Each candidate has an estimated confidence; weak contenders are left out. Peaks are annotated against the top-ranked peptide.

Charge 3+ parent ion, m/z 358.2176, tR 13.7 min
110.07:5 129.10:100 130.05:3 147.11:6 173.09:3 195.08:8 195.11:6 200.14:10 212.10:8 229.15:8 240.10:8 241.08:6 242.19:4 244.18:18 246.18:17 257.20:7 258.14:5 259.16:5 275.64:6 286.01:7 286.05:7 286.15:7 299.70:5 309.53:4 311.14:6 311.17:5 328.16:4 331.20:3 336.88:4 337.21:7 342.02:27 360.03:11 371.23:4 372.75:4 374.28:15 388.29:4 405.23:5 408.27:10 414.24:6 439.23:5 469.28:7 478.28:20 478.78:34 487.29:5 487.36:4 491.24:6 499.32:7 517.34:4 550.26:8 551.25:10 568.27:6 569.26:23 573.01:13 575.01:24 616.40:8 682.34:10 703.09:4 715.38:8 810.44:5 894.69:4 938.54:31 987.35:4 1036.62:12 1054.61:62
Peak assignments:
246.18 → y2 +KV
374.28 → y3 +K
487.36 → y4 +L
244.18 → y4(2+)
616.40 → y5 +E
372.75 → y6(2+) +K
408.27 → y7(2+) +A
414.24 → b7(2+)
478.28 → b8(2+) +K
229.15 → y2-NH3
299.70 → y5-H2O(2+)
240.10 → b2-H2O
241.08 → b2-NH3
311.14 → b3-H2O
439.23 → b4-H2O
568.27 → b5-H2O
569.26 → b5-NH3
682.34 → b6-NH3
810.44 → b7-NH3
405.23 → b7-H2O(2+)
938.54 → b8-NH3
469.28 → b8-H2O(2+)
371.23 → int. KEL
499.32 → int. KELK
Match: QEAKELKKV
Est. probability: 99%
Not ruled out: nothing close
PTMs: none
Elemental formula: C47H85N13O15
Calculated monoisotopic mass: 1071.6288 Da
Mass error: +2.0 ppm
Matched intensity: 34%
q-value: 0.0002
Source protein: Nuclear factor NF-kappa-B p100 subunit (NFKB2, Q00653)
Protein positions: 176-184
Measured neutral mass: 1071.631 Da

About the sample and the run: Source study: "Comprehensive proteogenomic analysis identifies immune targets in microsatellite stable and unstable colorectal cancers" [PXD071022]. The sample is from Homo sapiens. Sample details: material: primary tumor tissue (large intestine); clinical group: mucinous adenocarcinoma; extract: HLA class I peptides (W6/32 immunoprecipitation). Undigested sample; no protease applied. Instrument: Orbitrap Ascend.